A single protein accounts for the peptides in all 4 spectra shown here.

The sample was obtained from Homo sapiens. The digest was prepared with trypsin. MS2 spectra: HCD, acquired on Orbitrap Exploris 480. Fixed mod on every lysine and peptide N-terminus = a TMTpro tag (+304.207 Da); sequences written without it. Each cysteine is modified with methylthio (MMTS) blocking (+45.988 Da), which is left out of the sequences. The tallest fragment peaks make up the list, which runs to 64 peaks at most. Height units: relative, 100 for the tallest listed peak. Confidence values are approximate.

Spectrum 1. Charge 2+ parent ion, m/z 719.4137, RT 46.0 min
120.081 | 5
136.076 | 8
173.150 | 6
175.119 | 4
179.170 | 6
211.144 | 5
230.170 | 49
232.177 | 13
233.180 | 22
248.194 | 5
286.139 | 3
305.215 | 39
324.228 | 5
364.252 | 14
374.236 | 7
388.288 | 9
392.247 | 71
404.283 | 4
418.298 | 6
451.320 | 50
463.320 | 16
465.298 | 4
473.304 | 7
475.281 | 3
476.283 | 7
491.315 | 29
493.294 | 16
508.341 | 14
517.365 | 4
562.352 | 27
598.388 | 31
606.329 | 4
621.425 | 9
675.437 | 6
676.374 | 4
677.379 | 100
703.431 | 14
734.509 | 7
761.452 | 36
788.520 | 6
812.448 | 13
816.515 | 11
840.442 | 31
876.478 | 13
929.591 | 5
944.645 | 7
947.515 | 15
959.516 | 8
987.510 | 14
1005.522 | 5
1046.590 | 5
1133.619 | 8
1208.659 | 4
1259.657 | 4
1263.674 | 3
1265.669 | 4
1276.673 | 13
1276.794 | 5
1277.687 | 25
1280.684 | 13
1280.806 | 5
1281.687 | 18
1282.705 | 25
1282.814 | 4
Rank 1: SVADYFK (high)
Identified fragments: 451.320 y1, 598.388 y2, 761.452 y3, 876.478 y4, 947.515 y5, 1046.590 y6, 392.247 b1, 491.315 b2, 562.352 b3, 677.379 b4, 840.442 b5, 987.510 b6, 473.304 b2-H2O, 364.252 a1, 463.320 a2, 812.448 a5, 959.516 a6, 286.139 int(VAD), 120.081 imm(F), 136.076 imm(Y), 305.215 cleaved tag

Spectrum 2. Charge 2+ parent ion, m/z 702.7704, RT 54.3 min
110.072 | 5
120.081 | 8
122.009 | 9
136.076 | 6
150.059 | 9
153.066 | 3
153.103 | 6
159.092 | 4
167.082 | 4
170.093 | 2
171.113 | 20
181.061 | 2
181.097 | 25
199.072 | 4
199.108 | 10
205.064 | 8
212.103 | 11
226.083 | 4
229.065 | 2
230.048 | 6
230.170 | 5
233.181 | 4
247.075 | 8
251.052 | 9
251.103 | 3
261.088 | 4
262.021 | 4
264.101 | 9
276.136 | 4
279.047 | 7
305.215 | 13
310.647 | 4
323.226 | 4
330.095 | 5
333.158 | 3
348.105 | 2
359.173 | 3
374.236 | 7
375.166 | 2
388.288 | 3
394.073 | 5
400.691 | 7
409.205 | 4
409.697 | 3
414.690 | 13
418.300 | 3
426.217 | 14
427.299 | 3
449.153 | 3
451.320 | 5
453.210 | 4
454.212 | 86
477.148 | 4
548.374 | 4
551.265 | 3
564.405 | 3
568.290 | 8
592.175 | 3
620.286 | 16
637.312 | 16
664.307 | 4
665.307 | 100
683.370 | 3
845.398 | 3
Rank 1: CPNPTCENM (fairly high)
Identified fragments: 150.059 y1, 264.101 y2, 454.212 b1, 551.265 b2, 665.307 b3, 247.075 y2-NH3, 845.398 b5-H2O, 426.217 a1, 637.312 a3, 171.113 int(PT-CO), 181.097 int(PT-H2O), 199.108 int(PT), 212.103 int(PN), 251.052 int(TC), 279.047 int(CE), 330.095 int(PTC-H2O), 348.105 int(PTC), 477.148 int(PTCE), 305.215 cleaved tag

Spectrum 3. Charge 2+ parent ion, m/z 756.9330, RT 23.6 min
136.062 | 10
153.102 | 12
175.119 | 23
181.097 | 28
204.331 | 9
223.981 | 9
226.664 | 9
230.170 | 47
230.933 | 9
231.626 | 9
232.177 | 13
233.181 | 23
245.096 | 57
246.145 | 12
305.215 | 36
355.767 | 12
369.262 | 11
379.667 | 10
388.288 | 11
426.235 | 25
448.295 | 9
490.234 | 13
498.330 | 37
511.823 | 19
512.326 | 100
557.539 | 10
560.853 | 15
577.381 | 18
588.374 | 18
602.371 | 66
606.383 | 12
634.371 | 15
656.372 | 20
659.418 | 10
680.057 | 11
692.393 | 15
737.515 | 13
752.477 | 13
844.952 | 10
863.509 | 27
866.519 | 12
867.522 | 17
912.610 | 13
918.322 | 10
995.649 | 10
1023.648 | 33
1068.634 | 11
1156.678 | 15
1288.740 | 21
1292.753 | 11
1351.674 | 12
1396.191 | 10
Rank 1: KTGQPM(ox)IN (fairly high)
Identified fragments: 246.145 y2, 490.234 y4, 737.515 b1, 1023.648 b4, 512.326 b4^2, 560.853 b5^2, 634.371 b6^2, 426.235 y4-CH4SO, 995.649 a4, 305.215 cleaved tag

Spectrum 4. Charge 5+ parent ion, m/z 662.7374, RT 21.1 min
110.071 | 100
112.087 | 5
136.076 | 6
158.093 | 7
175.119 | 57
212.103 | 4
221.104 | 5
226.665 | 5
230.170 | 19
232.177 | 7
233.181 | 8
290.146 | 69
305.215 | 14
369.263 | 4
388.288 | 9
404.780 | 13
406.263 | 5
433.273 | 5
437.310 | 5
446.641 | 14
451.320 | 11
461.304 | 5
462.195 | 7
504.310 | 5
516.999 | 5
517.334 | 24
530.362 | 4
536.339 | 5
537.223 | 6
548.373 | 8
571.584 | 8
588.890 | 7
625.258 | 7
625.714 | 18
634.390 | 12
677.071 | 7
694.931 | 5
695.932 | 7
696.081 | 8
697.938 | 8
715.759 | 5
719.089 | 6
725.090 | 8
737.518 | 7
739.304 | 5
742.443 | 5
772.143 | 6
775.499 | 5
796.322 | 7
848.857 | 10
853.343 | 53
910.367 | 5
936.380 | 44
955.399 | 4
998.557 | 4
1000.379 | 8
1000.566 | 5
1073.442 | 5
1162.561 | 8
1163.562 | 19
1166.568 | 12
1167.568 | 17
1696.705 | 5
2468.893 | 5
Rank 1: KAPKPDGPGGGPGGSHM(ox)GGNYGDDR (high)
Identified fragments: 175.119 y1, 290.146 y2, 462.195 y4, 625.258 y5, 739.304 y6, 796.322 y7, 853.343 y8, 1000.379 y9, 737.518 b1, 369.263 b1^2, 404.780 b2^2, 446.641 b4^3, 775.499 b6^2, 517.334 b6^3, 536.339 b7^3, 625.714 b11^3, 677.071 b13^3, 696.081 b14^3, 725.090 b15^3, 158.093 y1-NH3, 936.380 y9-CH4SO, 1073.442 y10-CH4SO, 1696.705 y19-CH4SO, 212.103 int(GPG), 530.362 int(PK), 742.443 int(PKPD), 110.071 imm(H), 112.087 imm(R-NH3), 136.076 imm(Y), 305.215 cleaved tag

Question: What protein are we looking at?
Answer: RNA-binding protein FUS (FUS, P35637).

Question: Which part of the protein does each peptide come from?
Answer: SVADYFK (300-306), KTGQPMIN (316-323), CPNPTCENM (428-436), KAPKPDGPGGGPGGSHMGGNYGDDR (448-472).

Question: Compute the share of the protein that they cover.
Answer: They cover 49 of 526 residues (9%).